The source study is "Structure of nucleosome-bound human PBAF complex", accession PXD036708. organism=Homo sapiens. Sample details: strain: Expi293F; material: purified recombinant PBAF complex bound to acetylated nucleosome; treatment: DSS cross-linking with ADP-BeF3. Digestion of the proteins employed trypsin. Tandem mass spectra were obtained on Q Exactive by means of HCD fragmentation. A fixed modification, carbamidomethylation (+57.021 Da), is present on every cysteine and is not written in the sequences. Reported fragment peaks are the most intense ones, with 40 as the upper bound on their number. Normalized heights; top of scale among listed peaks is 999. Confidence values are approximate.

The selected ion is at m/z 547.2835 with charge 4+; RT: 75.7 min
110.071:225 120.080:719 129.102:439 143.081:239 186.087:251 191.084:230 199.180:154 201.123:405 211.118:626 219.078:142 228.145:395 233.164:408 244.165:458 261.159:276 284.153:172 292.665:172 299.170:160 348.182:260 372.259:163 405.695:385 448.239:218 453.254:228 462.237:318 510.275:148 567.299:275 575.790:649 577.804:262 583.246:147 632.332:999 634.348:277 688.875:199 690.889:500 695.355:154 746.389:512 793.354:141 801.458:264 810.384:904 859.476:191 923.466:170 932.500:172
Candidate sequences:
  ARPQGGQDILSMMGQLMKPK: 99%
Chemical formula: C92H160N28O27S3
Monoisotopic mass: 2185.1170 Da
Error: -5.5 ppm
Share of listed intensity explained: 72%
Protein match: RuvB-like 1 (RUVBL1, Q9Y265)
Protein's organism: Homo sapiens
Peptide ends: one end was not made by the enzyme
Fragment ions: y2 = 244.165 | y3 = 372.259 | y7 = 801.458 | y8 = 932.500 | y10++ = 575.790 | y11++ = 632.332 | y12++ = 688.875 | y13++ = 746.389 | b2 = 228.145 | b4 = 453.254 | b5 = 510.275 | b6 = 567.299 | b6++ = 284.153 | b7 = 695.355 | b7++ = 348.182 | b8 = 810.384 | b8++ = 405.695 | b9 = 923.466 | b9++ = 462.237 | y1-H2O = 129.102 | b2-NH3 = 211.118 | b8-NH3 = 793.354 | internal QG = 186.087 | internal SM-CO = 191.084 | internal LS = 201.123 | internal SM = 219.078 | internal GQL = 299.170 | internal PQGGQD = 583.246